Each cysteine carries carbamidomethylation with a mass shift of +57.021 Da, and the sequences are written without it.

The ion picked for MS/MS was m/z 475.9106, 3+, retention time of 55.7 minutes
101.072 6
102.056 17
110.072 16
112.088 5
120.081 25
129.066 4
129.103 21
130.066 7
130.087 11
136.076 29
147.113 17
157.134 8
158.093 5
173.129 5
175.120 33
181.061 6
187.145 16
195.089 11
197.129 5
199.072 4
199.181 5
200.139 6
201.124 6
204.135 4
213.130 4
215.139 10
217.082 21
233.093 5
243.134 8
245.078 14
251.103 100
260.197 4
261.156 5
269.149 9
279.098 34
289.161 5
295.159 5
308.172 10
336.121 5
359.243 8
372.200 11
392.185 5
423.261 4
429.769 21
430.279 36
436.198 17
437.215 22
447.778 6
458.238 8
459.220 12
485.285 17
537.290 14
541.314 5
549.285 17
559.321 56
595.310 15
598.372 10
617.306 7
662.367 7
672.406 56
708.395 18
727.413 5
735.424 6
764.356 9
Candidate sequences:
1) GHLEPTELLM[Oxidation]NR: 99%
PTMs: oxidation on M10 | Formula: C60H100N18O20S | Monoisotopic mass: 1424.7082 Da | Precursor mass error: +1.2 ppm | Intensity explained: 25% | Backbone bonds with an ion: 8 of 11 | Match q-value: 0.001 | Precursor neutral mass: 1424.710 Da | Residues the ladder does not order: G1-H2, P5-E7
Annotation: y1 = 175.120 | y2 = 289.161 | y3 = 436.198 | y4 = 549.285 | y5 = 662.367 | b2 = 195.089 | b3 = 308.172 | b4 = 437.215 | b7 = 764.356 | y1-NH3 = 158.093 | y3-CH4SO = 372.200 | y4-CH4SO = 485.285 | y5-CH4SO = 598.372 | y6-CH4SO = 727.413 | b6-H2O = 617.306 | E immonium = 102.056 | H immonium = 110.072 | R-NH3 immonium = 112.088

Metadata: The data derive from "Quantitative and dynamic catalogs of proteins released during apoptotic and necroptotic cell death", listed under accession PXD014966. Material from Homo sapiens was analysed. Sample details: time: 3 h; method: label-free. For digestion, trypsin was used. Spectra were acquired by HCD fragmentation.